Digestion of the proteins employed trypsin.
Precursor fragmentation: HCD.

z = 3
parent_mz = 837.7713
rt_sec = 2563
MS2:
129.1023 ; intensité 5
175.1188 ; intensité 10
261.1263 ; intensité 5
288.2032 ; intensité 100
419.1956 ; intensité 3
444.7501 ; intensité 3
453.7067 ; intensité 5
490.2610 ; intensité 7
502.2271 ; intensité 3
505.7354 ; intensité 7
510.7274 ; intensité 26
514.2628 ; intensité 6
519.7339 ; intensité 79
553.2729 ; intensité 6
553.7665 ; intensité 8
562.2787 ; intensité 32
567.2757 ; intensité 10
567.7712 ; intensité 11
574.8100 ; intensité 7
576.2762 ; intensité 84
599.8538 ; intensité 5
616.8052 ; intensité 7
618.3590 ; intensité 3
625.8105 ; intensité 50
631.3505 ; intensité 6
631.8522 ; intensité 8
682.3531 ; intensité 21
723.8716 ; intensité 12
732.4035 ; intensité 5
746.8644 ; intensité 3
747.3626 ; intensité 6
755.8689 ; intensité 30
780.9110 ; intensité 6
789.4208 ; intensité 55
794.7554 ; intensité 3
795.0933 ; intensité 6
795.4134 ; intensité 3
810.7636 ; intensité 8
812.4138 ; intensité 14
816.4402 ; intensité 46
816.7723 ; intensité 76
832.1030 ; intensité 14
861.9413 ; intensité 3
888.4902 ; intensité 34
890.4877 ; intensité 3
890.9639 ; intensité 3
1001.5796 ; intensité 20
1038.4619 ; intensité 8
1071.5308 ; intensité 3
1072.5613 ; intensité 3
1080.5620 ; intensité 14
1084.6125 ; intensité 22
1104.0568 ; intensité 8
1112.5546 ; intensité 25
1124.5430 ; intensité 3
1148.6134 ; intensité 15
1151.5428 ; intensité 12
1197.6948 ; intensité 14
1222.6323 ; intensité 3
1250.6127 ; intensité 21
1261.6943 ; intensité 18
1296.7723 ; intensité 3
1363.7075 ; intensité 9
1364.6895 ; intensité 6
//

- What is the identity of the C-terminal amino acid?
  R (arginine).

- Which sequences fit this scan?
  ELRDHADSNIVIM[+15.9949]LVGNKSDLR
How sure: firm

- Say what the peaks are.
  {"175.1188": "y1", "261.1263": "internal IM[+15.9949]", "288.2032": "y2", "419.1956": "b7^2+", "444.7501": "y8^2+", "453.7067": "b8-H2O^2+", "490.2610": "y4", "510.7274": "b9-H2O^2+", "514.2628": "b4", "519.7339": "b9^2+", "567.2757": "b10-H2O^2+", "574.8100": "y10^2+", "576.2762": "b10^2+", "616.8052": "b11-H2O^2+", "618.3590": "y5", "625.8105": "b11^2+", "631.3505": "y11^2+", "631.8522": "y11^2+ isotope", "682.3531": "b12^2+", "732.4035": "y6", "746.8644": "b13-H2O^2+", "747.3626": "b13-NH3^2+", "755.8689": "b13^2+", "789.4208": "y7", "794.7554": "y21^3+", "795.0933": "y21^3+ isotope", "812.4138": "b14^2+", "816.4402": "p-CH4SO^3+", "816.7723": "p-CH4SO^3+ isotope", "832.1030": "p-NH3^3+", "861.9413": "b15^2+", "888.4902": "y8", "1001.5796": "y9", "1038.4619": "b9", "1084.6125": "y10-CH4SO", "1112.5546": "b20^2+", "1148.6134": "y10", "1151.5428": "b10", "1197.6948": "y11-CH4SO", "1250.6127": "b11", "1261.6943": "y11", "1296.7723": "y12-CH4SO", "1363.7075": "b12"}